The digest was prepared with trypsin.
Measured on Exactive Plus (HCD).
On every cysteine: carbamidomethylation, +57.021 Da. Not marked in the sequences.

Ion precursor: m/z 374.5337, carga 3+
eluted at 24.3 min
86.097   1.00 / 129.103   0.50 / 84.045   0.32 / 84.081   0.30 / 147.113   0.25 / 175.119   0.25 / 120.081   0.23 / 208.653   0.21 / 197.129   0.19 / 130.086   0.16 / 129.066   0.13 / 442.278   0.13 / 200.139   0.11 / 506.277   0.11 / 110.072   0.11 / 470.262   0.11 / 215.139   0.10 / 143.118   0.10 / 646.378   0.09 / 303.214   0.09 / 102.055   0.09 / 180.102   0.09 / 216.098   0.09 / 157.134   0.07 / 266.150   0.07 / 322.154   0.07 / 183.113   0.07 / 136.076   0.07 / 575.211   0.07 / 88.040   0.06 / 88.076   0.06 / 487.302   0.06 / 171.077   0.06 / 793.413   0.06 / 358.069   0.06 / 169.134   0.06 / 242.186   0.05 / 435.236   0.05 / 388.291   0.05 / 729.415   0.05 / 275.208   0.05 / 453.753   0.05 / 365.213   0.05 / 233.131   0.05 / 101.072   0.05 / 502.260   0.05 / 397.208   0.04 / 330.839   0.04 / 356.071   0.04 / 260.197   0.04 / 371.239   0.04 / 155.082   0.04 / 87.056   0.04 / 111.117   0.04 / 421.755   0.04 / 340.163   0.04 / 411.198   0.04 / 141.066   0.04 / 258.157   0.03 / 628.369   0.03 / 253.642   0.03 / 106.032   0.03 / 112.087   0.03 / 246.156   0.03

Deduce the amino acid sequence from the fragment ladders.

The precursor, m/z 374.5337 with charge state 3+, has neutral mass 1120.579 Da.

y ladder, starting at 19.018 for water plus a proton, read from the C-terminus:
y1 147.113: +128.095 = K
y2 275.208: +128.095 = K
y3 388.291: +113.083 = L/I
y5 646.378: +258.087 = tentatively E + E
y6 793.413: +147.035 = M(+15.99)
Step from the final y ion to the whole peptide (MH+): 328.17 = a gap, left open

What the steps support is [328.17 Da]M[Oxidation][258.087 Da]LKK; they leave the rest open. L stands for leucine or isoleucine, which have the same mass.

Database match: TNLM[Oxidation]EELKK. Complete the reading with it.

Gap 328.17 -> TNL (328.175)
Gap 258.087 -> EE (258.085)
The peptide's calculated mass is 1120.580 Da.

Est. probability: 0.99
Peak labels:
- imm. E-H2O, 84.045
- imm. K-NH3, 84.081
- imm. L/I, 86.097
- imm. N, 87.056
- imm. E, 102.055
- y1-H2O, 129.103
- y1-NH3, 130.086
- y1, 147.113
- b2, 216.098
- y2, 275.208
- y6-CH4SO(2+), 365.213
- y3, 388.291
- y6(2+), 397.208
- y7-CH4SO(2+), 421.755
- y7(2+), 453.753
- y8-NH3(2+), 502.260
- y5-H2O, 628.369
- y5, 646.378
- y6-CH4SO, 729.415
- y6, 793.413